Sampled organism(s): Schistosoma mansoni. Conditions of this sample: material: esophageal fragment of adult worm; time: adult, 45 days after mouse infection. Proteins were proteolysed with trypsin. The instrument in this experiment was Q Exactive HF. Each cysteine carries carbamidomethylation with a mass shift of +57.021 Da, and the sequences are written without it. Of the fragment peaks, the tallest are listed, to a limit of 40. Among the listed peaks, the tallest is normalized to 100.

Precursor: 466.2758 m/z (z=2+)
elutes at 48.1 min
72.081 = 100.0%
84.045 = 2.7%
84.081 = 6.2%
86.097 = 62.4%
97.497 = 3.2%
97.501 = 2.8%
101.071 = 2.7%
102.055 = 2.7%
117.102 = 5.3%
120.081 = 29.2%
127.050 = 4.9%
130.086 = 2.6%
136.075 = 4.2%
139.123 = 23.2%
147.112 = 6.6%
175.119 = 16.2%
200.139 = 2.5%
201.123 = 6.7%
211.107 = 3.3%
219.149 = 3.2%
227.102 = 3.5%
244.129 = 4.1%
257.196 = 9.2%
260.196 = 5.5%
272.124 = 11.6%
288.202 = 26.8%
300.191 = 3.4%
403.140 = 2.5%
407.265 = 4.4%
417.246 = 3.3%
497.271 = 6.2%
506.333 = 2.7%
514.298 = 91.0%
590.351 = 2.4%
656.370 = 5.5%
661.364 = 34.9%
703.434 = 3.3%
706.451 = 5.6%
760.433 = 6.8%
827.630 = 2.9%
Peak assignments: {"72.081": "V immonium", "86.097": "L/I immonium", "201.123": "a2", "147.112": "y1", "84.081": "K-NH3 immonium", "260.196": "y2", "244.129": "internal VSG", "300.191": "y3-NH3", "703.434": "y7", "211.107": "b2-H2O", "130.086": "y1-NH3", "590.351": "y6"}
ID: IDLSVSGIK
Chance of being right: 98%
Molecular formula: C41H74N10O14; Intensity explained: 39%; Bond coverage: 4 of 8; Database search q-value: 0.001